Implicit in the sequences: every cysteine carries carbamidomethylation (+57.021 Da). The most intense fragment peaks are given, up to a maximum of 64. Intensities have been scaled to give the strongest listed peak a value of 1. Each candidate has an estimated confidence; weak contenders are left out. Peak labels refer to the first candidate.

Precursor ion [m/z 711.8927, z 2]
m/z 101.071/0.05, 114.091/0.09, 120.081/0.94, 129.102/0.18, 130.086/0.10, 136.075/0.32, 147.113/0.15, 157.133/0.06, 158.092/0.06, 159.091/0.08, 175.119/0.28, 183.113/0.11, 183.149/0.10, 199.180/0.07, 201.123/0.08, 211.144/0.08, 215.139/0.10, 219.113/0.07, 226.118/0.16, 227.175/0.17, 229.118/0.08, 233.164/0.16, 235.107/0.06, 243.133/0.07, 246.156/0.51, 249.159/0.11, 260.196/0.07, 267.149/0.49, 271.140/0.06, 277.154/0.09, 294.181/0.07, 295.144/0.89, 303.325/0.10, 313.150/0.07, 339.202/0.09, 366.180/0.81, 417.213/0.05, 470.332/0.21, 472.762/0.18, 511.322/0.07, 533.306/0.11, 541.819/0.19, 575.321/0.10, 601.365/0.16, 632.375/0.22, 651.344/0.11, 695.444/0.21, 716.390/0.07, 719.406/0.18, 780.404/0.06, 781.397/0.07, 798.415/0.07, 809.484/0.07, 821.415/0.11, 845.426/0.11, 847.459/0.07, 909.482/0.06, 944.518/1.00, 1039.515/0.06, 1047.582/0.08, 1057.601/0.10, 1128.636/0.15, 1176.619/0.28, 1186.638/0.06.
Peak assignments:
m/z 101.07: Imm-Q
m/z 120.08: Imm-F
m/z 129.10: y1-H2O+
m/z 130.09: y1-NH3+
m/z 147.11: y1+
m/z 183.15: LP-CO internal
m/z 211.14: LP internal
m/z 219.11: FA internal
m/z 226.12: PQ internal
m/z 267.15: a2+
m/z 277.15: y2-NH3+
m/z 294.18: y2+
m/z 295.14: b2+
m/z 313.15: PQS internal
m/z 339.20: LPQ internal
m/z 366.18: b3+
m/z 472.76: y8++
m/z 632.38: y5+
m/z 651.34: PQSPQL internal
m/z 719.41: y6+
m/z 847.46: y7+
m/z 944.52: y8+
m/z 1057.60: y9+
m/z 1128.64: y10+
Peptide: FFALPQSPQLFK (confidence 99%)
Precursor mass error: +0.1 ppm; Matched intensity: 57%; Bonds covered: 8 of 11; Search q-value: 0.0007; Observed mass: 1421.771 Da; Stretches of unproven order: P8-L10

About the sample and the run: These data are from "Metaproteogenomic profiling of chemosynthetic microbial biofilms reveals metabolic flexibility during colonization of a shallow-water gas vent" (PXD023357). Sample conditions: organism: microbial mat metagenome (Epsilon- and Gammaproteobacteria); material: filamentous microbial biofilm; setting: shallow-water marine gas vent, about 3 m depth; extract: total protein, Laemmli buffer and urea, in-gel trypsin digest; method: label-free nanoLC-MS/MS, C18, Q Exactive HF, data-dependent acquisition. Proteolysis was carried out with trypsin.